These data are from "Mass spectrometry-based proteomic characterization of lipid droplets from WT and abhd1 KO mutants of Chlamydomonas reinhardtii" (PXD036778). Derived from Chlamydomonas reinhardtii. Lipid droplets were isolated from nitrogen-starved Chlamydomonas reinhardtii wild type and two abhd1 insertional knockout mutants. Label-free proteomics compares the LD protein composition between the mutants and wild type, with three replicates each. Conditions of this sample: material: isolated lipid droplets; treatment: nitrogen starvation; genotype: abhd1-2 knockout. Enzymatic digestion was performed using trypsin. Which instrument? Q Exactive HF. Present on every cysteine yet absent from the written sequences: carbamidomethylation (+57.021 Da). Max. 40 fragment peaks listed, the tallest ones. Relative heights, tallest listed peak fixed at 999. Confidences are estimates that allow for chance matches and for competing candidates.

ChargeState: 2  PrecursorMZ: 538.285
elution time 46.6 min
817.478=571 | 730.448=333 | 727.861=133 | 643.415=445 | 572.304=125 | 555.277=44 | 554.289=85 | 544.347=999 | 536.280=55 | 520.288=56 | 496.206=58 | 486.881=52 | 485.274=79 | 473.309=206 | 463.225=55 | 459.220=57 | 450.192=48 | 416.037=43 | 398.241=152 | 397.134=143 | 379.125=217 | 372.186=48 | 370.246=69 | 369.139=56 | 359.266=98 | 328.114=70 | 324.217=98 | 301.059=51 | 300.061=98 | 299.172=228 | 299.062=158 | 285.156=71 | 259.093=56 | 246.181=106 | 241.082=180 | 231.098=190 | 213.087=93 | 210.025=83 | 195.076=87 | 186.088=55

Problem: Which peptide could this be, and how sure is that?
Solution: EESSVANLVK
Posterior probability: 0.99
Other contenders: none in contention

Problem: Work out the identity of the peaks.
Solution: int. AN (186.088) | a2 (231.098) | b2-H2O (241.082) | y2 (246.181) | b2 (259.093) | int. VAN (285.156) | int. ANL (299.172) | b3-H2O (328.114) | y3 (359.266) | int. SVAN (372.186) | int. VANL (398.241) | y4 (473.309) | y5 (544.347) | y6 (643.415) | y7 (730.448) | y8 (817.478)